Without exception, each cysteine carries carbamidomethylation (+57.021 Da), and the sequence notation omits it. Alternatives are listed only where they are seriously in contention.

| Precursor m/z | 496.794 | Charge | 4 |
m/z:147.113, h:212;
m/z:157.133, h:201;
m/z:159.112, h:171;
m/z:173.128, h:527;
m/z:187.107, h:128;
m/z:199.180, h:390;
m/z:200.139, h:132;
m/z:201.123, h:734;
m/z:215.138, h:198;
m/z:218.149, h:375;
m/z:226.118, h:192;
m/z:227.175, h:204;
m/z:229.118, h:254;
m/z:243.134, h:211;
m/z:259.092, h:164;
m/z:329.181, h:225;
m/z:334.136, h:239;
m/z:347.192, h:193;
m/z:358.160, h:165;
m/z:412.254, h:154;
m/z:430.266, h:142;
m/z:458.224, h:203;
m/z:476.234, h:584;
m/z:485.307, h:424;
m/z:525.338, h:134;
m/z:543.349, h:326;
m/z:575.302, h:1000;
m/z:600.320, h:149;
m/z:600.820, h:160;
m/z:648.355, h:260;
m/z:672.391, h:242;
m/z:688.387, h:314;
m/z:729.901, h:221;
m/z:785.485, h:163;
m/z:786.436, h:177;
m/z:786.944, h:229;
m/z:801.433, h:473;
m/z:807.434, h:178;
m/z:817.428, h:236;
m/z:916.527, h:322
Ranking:
1) VSLLLEADKVMATKPQLK: high
Modifications: none; Matched intensity: 19%; Backbone bonds with an ion: 7 of 17; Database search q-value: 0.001; Protein: LmbIH (COPRO5265_0061, B5Y6N6); Protein positions: 114-131; Organism: Coprothermobacter proteolyticus; Observed mass: 1983.147 Da; Order not fixed by the main ion series: V1-S2, E6-V10, A12-K14, P15-L17
Assignments: {"147.113": "y(1)", "159.112": "a(2)", "187.107": "b(2)", "485.307": "y(4)", "729.901": "y(13) 2+", "785.485": "y(7)", "786.436": "y(14) 2+", "786.944": "y(14) 2+ 13C", "916.527": "y(8)"}
Likely co-fragmented peptide: KTLSLEEIVEEAK (3+, m/z 496.94): y(2) 218.149, y(3) 347.192, b(4) 430.266, y(4) 476.234, b(5) 543.349, y(5) 575.302, b(6) 672.391, y(6) 688.387, b(7) 801.433, y(7) 817.428

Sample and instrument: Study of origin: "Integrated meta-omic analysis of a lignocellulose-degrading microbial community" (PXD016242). Sample details: organism: SEM1b microbial consortium (Ruminiclostridium thermocellum, Coprothermobacter proteolyticus, Methanothermobacter thermautotrophicus and others); material: cells from culture; medium: spruce cellulose medium; time: 18 h. The peptides result from digestion with trypsin. Fragmentation was carried out by HCD, with Q Exactive as the instrument.